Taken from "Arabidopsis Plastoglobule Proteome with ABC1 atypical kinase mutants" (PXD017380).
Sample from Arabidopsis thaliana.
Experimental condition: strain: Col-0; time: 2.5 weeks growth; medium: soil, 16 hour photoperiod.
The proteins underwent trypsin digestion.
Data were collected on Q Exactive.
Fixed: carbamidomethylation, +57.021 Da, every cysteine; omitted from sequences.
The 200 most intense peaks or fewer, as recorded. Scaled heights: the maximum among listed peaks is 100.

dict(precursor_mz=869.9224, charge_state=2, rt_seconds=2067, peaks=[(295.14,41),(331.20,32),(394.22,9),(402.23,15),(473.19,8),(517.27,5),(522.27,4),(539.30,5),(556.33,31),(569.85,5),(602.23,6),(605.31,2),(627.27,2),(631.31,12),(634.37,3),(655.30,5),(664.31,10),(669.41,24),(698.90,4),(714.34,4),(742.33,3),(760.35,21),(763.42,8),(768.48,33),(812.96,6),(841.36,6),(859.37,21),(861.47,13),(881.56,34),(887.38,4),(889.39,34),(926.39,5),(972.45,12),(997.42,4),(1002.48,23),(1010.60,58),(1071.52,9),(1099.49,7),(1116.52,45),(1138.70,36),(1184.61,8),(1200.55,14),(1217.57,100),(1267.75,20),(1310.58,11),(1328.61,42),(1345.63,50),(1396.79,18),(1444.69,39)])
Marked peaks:
295.14	b2
331.20	y3
394.22	b3
402.23	y4
517.27	y5
522.27	b4
605.31	b5-H2O
631.31	y6
664.31	y12-H2O 2+
714.34	y13-NH3 2+
742.33	y7-H2O
760.35	y7
889.39	y8
1002.48	y9
1099.49	y10-NH3
1116.52	y10
1200.55	y11-NH3
1217.57	y11
1328.61	y12-NH3
1345.63	y12
1444.69	y13
ID: FFVQTNLEENDAPSK (99%)
Mods: none | Monoisotopic mass: 1737.8210 Da | Mass error: +5.3 ppm | Cleavages seen: 11 of 14 | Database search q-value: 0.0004 | Source protein: Probable pectin methylesterase CGR2 (CGR2, Q9M2Y6) | Protein positions: 223-237 | Protein's organism: Arabidopsis thaliana | Precursor neutral mass: 1737.830 Da
Probable second peptide in the scan: DVEEEKEIVLPNGIR [z=2] - b4 473.19, y5 556.33, b5 602.23, y6 669.41, y7 768.48, b7 859.37, y8 881.56, b8 972.45, y9 1010.60, b9 1071.52, y10 1138.70, b10 1184.61, y11 1267.75, y12 1396.79